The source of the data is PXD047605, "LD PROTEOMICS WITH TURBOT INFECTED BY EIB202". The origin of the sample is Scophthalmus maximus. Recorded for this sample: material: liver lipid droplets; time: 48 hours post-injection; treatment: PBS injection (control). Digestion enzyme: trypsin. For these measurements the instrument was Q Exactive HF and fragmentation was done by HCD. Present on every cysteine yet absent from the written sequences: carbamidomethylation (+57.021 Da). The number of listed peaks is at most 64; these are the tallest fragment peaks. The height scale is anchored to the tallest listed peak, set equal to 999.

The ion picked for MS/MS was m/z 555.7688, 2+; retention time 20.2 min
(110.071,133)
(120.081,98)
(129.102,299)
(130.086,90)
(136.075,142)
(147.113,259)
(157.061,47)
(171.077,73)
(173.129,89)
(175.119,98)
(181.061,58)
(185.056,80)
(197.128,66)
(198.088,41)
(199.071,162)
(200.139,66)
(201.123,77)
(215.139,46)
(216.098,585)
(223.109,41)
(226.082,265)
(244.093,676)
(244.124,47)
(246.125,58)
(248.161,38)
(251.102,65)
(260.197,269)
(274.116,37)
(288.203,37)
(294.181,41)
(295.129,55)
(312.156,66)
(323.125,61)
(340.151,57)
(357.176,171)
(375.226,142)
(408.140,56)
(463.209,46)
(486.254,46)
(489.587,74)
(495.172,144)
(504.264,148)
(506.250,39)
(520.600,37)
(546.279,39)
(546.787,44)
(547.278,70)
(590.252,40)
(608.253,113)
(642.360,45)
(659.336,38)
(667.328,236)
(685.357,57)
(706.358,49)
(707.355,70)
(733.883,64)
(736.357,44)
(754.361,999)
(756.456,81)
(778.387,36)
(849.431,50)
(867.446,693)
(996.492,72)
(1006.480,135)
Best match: NEISYEDLK (confident)
Precursor mass error: -0.9 ppm
Matched intensity: 71%
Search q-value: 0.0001
Precursor neutral mass: 1109.523 Da
Peak identities:
mz,ion
147.113,y1
260.197,y2
375.226,y3
504.264,y4
667.328,y5
754.361,y6
867.446,y7
996.492,y8
244.093,b2
357.176,b3
129.102,y1-H2O
130.086,y1-NH3
486.254,y4-H2O
244.124,y4-NH3 2+
736.357,y6-H2O
849.431,y7-H2O
226.082,b2-H2O
340.151,b3-NH3
590.252,b5-NH3
216.098,a2
173.129,int. IS-CO
201.123,int. IS
223.109,int. SY-CO
251.102,int. SY
408.140,int. YED
495.172,int. SYED
136.075,imm. Y